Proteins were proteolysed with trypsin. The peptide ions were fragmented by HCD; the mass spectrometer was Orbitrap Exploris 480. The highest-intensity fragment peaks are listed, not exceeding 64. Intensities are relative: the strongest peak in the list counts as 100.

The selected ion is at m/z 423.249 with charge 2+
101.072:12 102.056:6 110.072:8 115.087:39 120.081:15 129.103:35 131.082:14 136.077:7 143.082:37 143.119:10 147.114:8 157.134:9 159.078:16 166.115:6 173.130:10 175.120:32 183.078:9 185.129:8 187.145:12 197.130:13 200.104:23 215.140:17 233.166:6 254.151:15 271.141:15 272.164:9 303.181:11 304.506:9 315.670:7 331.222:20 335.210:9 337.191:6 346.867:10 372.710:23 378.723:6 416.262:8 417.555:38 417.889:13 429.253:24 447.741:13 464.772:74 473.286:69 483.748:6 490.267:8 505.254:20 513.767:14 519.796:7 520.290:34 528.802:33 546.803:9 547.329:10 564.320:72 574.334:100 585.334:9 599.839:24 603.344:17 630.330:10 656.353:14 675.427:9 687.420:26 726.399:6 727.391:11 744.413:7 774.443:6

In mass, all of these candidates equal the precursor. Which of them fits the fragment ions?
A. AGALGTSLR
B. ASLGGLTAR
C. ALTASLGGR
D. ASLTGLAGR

(D)
A count of matched b and y ions gives 3 for A, 6 for B, 3 for C and 9 for D.

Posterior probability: 99%
Assigned peaks:
574.334  y6
473.286  y5
175.120  y1
687.420  y7
159.078  b2
254.151  b3-H2O
131.082  a2
303.181  y3
335.210  y7-H2O++
272.164  b3
416.262  y4
378.723  y8-H2O++
774.443  y8